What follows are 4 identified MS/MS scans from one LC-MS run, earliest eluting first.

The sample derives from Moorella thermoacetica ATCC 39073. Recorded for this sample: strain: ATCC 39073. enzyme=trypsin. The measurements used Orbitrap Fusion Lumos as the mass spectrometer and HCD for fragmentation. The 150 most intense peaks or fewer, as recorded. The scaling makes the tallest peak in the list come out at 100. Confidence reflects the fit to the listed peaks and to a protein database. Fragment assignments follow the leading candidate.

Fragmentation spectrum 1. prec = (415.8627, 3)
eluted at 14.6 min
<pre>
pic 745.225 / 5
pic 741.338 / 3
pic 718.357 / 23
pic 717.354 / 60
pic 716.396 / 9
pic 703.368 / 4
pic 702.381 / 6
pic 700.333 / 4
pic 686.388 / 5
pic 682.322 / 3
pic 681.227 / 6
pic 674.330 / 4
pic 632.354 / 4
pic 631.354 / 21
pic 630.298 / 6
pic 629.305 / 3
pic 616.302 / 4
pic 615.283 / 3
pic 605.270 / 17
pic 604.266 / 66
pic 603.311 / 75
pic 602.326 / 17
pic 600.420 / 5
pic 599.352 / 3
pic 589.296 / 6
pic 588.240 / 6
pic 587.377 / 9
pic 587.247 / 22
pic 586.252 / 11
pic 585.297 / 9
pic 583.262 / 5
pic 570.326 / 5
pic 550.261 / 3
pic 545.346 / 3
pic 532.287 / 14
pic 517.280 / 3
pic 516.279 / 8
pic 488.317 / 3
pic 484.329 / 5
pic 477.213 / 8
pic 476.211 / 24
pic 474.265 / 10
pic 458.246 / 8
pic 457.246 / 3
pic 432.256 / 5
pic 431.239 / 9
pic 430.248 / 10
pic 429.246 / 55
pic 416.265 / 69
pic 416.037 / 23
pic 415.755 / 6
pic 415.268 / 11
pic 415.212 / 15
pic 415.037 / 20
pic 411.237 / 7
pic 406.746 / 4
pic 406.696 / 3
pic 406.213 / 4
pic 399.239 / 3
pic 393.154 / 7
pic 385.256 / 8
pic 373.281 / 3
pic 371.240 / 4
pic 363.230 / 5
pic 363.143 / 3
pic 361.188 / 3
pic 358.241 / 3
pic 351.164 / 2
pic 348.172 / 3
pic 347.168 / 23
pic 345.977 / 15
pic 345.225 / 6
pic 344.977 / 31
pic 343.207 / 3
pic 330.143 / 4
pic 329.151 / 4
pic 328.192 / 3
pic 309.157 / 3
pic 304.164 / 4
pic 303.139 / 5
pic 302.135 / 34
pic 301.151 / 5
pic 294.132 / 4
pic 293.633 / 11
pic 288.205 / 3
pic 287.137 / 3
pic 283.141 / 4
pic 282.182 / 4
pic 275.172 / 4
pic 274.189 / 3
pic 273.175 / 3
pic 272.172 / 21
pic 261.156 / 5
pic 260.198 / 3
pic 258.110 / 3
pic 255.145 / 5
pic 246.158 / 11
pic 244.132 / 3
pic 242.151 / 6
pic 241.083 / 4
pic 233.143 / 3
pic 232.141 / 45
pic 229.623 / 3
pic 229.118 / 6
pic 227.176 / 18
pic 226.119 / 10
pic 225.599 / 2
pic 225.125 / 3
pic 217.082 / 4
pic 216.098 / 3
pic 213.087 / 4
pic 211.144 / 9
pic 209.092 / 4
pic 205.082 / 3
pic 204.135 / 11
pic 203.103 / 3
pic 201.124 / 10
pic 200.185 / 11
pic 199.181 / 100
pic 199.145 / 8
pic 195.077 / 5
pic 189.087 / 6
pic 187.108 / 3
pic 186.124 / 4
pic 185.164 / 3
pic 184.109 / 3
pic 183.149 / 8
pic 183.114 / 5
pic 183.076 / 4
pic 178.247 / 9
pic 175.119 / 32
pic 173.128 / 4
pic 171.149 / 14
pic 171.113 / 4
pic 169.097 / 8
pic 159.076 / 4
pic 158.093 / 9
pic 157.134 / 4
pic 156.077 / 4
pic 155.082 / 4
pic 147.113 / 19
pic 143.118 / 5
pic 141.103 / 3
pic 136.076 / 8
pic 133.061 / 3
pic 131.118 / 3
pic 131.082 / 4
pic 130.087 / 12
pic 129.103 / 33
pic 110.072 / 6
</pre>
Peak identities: y1 +R = 175.12; y2 +P = 272.17; y3 +L = 385.26; y4 +V = 484.33; y5 +D = 599.35; y6 +S = 686.39; y1-NH3 = 158.09; y2-NH3 = 255.15; y9-H2O²⁺ = 550.26; b6-NH3 = 745.23; Imm-H = 110.07; y2 isotope = 273.18
Leading candidate: QM[Oxidation]M[Oxidation]HSDVLPR [very likely]
Modifications: oxidation on M2 and oxidation on M3; Intensity explained: 7%

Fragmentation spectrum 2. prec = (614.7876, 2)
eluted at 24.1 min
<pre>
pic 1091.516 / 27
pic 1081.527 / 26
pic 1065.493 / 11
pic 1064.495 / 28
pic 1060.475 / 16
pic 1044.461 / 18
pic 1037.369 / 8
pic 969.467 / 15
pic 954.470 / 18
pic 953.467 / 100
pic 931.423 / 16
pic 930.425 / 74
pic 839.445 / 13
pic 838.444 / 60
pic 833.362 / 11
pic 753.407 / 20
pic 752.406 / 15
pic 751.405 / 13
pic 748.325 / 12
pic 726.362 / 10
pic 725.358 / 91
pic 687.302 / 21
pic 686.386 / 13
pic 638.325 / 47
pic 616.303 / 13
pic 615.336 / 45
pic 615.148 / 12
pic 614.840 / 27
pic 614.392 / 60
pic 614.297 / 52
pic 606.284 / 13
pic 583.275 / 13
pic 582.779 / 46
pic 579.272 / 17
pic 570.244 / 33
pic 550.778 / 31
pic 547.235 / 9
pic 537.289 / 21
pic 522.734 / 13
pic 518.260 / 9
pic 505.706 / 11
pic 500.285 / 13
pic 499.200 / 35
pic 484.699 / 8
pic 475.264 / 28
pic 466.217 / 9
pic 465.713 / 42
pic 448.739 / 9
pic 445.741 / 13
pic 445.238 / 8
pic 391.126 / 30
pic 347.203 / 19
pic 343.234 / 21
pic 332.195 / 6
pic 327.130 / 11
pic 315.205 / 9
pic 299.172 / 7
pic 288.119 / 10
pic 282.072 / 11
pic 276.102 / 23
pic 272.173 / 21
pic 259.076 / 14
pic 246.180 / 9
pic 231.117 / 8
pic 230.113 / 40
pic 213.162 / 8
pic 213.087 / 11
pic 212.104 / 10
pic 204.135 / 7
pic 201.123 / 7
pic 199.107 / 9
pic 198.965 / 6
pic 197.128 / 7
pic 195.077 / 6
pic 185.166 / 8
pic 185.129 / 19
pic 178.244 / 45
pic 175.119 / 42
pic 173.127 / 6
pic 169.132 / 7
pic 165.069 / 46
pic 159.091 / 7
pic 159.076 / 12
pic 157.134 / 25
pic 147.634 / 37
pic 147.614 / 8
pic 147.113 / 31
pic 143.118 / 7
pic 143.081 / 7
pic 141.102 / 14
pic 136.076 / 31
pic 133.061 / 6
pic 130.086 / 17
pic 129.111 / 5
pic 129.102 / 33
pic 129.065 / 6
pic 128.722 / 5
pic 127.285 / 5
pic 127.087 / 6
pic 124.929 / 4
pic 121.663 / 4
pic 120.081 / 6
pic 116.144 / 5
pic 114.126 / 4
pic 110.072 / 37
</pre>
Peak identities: y1 +R = 175.12; y3 +AT = 347.20; y4 +Q = 475.26; y5 +Y = 638.33; y6 +S = 725.36; y7 +L = 838.44; y8 +D = 953.47; y9 +Q = 1081.53; b2 +M[Oxidation]Q = 276.10; b3 +D = 391.13; y9-NH3 = 1064.50; b2-CH4SO = 212.10; b2-NH3 = 259.08; b3-CH4SO = 327.13; Imm-Y = 136.08; y6 isotope = 726.36; y7 isotope = 839.45; y8 isotope = 954.47; y9-NH3 isotope = 1065.49
Leading candidate: M[Oxidation]QDLSYQATR [near certain]
Modifications: oxidation on M1; Intensity explained: 29%

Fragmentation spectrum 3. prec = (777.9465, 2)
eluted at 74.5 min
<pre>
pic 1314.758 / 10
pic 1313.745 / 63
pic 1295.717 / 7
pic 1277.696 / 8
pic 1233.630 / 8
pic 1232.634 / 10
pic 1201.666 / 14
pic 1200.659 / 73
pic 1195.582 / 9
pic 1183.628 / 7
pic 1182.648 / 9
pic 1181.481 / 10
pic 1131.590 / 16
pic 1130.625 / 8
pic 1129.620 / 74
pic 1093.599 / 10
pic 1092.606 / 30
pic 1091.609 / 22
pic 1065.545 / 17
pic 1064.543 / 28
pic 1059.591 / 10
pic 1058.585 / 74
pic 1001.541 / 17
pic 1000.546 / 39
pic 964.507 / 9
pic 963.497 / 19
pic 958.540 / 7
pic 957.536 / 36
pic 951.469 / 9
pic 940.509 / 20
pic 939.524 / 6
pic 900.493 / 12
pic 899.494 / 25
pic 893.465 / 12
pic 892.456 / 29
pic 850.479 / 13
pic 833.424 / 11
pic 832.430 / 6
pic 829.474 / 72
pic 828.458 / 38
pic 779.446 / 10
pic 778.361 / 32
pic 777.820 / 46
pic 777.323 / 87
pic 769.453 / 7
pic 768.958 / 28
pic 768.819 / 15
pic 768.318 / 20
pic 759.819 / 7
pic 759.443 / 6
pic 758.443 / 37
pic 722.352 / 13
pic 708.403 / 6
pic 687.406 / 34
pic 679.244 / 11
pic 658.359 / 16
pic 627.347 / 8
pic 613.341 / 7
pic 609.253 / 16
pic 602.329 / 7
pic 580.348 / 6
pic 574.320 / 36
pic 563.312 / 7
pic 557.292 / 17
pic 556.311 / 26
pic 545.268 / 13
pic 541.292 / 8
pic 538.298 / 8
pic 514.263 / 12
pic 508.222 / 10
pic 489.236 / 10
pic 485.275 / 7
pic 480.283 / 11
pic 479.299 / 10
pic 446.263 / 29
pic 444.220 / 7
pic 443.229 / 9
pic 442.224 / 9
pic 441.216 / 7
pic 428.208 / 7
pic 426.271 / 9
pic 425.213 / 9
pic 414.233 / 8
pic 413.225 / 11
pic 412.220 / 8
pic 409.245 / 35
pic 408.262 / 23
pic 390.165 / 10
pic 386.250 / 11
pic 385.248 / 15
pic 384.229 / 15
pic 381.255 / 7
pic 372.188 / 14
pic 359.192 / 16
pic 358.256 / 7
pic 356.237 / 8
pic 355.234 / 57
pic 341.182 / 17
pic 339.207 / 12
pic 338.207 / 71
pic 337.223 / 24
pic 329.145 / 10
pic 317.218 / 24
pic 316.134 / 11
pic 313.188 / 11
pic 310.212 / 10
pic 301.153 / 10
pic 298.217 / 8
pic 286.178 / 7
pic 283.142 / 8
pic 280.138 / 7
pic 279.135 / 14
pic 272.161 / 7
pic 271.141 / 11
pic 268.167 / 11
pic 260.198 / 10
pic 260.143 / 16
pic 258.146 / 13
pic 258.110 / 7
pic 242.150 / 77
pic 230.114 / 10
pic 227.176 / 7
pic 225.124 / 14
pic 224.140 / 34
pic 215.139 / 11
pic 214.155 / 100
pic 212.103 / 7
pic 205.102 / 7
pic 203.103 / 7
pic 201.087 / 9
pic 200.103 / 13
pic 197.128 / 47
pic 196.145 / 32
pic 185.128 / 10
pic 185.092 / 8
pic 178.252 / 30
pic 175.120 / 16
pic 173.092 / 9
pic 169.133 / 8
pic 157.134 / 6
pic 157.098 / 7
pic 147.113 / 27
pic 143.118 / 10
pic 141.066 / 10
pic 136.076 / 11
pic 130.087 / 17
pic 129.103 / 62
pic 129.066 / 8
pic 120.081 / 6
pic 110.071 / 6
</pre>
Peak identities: y1 +K = 147.11; y2 +I = 260.20; y3 +G = 317.22; y4 +E = 446.26; y5 +Q = 574.32; y6 +L = 687.41; y7 +A = 758.44; y8 +A = 829.47; y9 +Q = 957.54; y10 +T = 1058.59; y11 +A = 1129.62; y12 +A = 1200.66; y13 +L = 1313.75; b2 +QL = 242.15; b3 +L = 355.23; b4 +A = 426.27; y1-H2O = 129.10; y1-NH3 = 130.09; y5-H2O = 556.31; y5-NH3 = 557.29; y9-H2O = 939.52; y9-NH3 = 940.51; y12-H2O = 1182.65; y12-NH3 = 1183.63; b2-H2O = 224.14; b2-NH3 = 225.12; b3-H2O = 337.22; b3-NH3 = 338.21; b4-H2O = 408.26; b4-NH3 = 409.25; b5-H2O = 479.30; b5-NH3 = 480.28; b6-H2O = 580.35; b7-H2O = 708.40; b9-H2O = 850.48; b11-NH3 = 1092.61; b13-H2O = 1277.70; a2 = 214.16; int. LA-CO = 157.13; int. AT = 173.09; int. LA = 185.13; int. QA = 200.10; int. TQ-H2O = 212.10; int. LL = 227.18; int. TQ = 230.11; int. QE = 258.11; int. QAA = 271.14; int. ATQ-H2O = 283.14; int. ATQ = 301.15; int. ALQ = 313.19; int. AATQ = 372.19; b3 isotope = 356.24; y7 isotope = 759.44; y9 isotope = 958.54; y10 isotope = 1059.59; y11 isotope = 1130.63; y12 isotope = 1201.67; y13 isotope = 1314.76
Leading candidate: QLLAATQAALQEGIK [near certain]
Modifications: none; Intensity explained: 53%
Probably mixed in: SGITMTAGLLTGM[Oxidation]ER, charge 2, m/z 777.39; its peaks: y1 = 175.12; b3 = 258.15; b4 = 359.19; y4 = 508.22; y6 = 722.35; b9 = 832.43; y8 = 892.46; y9 = 963.50; y10 = 1064.54; y11 = 1195.58

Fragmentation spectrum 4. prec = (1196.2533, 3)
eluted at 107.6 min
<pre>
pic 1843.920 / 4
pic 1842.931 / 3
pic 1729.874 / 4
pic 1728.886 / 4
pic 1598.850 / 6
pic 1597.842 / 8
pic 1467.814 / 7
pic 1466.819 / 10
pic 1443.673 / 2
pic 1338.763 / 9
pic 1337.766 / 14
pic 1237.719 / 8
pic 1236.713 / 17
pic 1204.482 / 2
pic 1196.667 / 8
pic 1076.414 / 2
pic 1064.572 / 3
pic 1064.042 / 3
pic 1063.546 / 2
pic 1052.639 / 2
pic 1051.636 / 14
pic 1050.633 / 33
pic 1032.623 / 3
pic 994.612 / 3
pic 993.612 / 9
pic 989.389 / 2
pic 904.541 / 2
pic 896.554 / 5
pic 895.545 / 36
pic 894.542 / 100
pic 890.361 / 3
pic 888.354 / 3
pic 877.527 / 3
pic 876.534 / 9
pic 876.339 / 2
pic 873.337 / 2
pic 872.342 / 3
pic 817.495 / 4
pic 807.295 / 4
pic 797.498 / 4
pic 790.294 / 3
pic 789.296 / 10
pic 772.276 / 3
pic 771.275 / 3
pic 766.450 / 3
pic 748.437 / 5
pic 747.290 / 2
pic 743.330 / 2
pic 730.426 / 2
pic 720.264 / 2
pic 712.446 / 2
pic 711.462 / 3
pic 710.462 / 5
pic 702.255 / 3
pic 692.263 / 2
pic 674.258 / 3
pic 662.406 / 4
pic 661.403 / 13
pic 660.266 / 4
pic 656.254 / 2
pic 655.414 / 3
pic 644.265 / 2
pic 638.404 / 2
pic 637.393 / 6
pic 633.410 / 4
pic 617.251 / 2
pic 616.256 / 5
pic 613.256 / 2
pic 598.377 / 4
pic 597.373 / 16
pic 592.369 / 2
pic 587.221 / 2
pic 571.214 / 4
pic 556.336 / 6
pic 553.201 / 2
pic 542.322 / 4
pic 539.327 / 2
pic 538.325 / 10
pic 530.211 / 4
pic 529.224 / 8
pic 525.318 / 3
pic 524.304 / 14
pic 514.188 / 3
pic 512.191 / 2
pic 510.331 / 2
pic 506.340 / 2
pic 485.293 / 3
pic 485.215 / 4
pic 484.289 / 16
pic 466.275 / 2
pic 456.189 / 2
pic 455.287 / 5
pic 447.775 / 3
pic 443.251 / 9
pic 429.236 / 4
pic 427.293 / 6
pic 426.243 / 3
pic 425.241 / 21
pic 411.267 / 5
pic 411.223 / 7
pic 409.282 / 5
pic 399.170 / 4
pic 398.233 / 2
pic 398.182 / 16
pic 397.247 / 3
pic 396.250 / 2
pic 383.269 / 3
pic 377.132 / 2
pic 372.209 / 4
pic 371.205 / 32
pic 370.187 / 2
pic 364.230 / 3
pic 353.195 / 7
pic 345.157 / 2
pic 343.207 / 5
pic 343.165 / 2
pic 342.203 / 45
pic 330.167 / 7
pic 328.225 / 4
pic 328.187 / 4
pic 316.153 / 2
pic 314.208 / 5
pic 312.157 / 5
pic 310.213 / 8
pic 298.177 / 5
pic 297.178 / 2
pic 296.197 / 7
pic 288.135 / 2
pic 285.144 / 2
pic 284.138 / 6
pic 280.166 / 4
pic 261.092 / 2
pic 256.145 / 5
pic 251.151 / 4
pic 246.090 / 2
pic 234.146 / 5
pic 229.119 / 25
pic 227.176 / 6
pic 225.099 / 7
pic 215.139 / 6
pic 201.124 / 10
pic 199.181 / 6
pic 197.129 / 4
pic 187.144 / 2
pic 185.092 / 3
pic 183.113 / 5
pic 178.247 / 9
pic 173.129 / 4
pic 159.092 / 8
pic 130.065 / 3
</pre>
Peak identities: y2 +SK = 234.15; y3 +H = 371.21; y4 +L = 484.29; y5 +L = 597.37; y6 +I = 710.46; y7 +S = 797.50; y8 +P = 894.54; y8²⁺ = 447.78; y9 +V = 993.61; y10 +G = 1050.63; y11 +W = 1236.71; y12 +T = 1337.77; y14 +ME = 1597.84; y15 +M = 1728.89; y16 +N = 1842.93; b2 +LD = 229.12; b3 +L = 342.20; b4 +L = 455.29; b5 +T = 556.34; y3-H2O = 353.20; y4-H2O = 466.28; y8-H2O = 876.53; y10-H2O = 1032.62; b5-H2O = 538.33; b6-H2O = 637.39; b16-H2O = 1443.67; a2 = 201.12; a3 = 314.21; a4 = 427.29; int. SP = 185.09; int. LT-CO = 187.14; int. VP = 197.13; int. LL-CO = 199.18; int. LT = 215.14; int. HS = 225.10; int. LL = 227.18; int. NM = 246.09; int. LH = 251.15; int. PW-CO = 256.15; int. ME = 261.09; int. PSI-H2O = 280.17; int. PW = 284.14; int. TW = 288.14; int. PSI = 298.18; int. LLT-H2O = 310.21; int. TVD = 316.15; int. LLT = 328.23; int. TWG = 345.16; int. NMM = 377.13; int. VPSI = 397.25; int. PWN = 398.18; int. LTVD = 429.24; int. DLLT = 443.25; int. SPWN = 485.22; int. PWNM = 529.22; int. PWNMM = 660.27; int. PSILLH = 661.40; Imm-W = 159.09; int. PW isotope = 285.14; b3 isotope = 343.21; y3 isotope = 372.21; y4 isotope = 485.29; b5-H2O isotope = 539.33; y5 isotope = 598.38; int. PSILLH isotope = 662.41; y6 isotope = 711.46; y8 isotope = 895.55; y8 2nd isotope = 896.55; y9 isotope = 994.61; y10 isotope = 1051.64; y10 2nd isotope = 1052.64; y11 isotope = 1237.72; y12 isotope = 1338.76; y14 isotope = 1598.85; y16 isotope = 1843.92
Leading candidate: LDLLTVDGSGGGTGMSPWNMMETWGVPSILLHSK [near certain]
Modifications: none; Intensity explained: 70%